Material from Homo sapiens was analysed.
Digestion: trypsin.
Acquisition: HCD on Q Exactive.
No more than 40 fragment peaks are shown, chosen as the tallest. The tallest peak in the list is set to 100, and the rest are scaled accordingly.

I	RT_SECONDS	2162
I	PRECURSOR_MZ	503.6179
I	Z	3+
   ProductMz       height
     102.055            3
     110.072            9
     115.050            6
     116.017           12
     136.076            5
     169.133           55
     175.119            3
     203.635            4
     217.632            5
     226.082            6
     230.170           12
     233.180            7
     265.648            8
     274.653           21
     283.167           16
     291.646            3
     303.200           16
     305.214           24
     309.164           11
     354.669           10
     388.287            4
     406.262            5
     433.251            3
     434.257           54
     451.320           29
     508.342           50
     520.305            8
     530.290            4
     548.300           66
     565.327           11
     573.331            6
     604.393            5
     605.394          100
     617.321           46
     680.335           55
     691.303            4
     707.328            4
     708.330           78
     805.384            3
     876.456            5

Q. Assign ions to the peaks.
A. 451.32 [y1] | 508.34 [y2] | 605.39 [y3] | 303.20 [y3(2+)] | 434.26 [b1] | 548.30 [b2] | 708.33 [b3] | 805.38 [b4] | 530.29 [b2-18] | 691.30 [b3-17] | 406.26 [a1] | 520.31 [a2] | 680.34 [a3] | 102.06 [imm E] | 305.21 [whole tag]

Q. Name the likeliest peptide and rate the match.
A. [TMTpro]-ENC[Carbamidomethyl]PVPGK[TMTpro]
Confidence: secure
Competing matches: none

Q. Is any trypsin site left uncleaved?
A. Missed cleavages: none.

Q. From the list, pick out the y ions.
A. y1, y2 and y3.

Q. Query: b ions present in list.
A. b1, b2, b3 and b4.

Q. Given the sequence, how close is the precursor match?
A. We calculate m/z 503.6177, so the error is +0.3 ppm.